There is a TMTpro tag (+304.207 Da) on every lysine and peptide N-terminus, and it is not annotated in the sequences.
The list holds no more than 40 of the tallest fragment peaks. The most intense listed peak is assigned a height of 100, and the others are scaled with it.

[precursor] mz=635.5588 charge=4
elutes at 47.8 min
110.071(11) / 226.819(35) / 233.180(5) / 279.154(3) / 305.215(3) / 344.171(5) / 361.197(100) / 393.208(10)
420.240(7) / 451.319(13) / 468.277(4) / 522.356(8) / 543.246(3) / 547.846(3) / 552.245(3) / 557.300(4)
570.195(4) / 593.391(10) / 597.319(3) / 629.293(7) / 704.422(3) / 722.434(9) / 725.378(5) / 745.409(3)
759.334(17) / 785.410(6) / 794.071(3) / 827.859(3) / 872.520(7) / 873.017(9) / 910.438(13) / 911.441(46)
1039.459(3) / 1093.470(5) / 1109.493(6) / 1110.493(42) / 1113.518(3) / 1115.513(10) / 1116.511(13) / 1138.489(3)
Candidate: DHLDYHGDMEHYEAAK
P(correct): 99%
Other candidates: none
Molecular formula: C99[13C]14H165N25[15N]4O35S; Error: -1.3 ppm; Bonds covered: 10 of 15; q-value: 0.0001; Neutral mass: 2538.206 Da; Order taken from the database: L3-D4, Y5-D8, M9-E10
What each peak is: 451.32 is y1 | 522.36 is y2 | 593.39 is y3 | 722.43 is y4 | 420.24 is b1 | 557.30 is b2 | 279.15 is b2++ | 785.41 is b4 | 393.21 is b4++ | 629.29 is b8++ | 759.33 is b10++ | 827.86 is b11++ | 552.25 is b11+++ | 704.42 is y4-H2O | 110.07 is Imm-H | 305.22 is intact tag

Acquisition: Digest: trypsin. Acquisition was done on Orbitrap Fusion Lumos.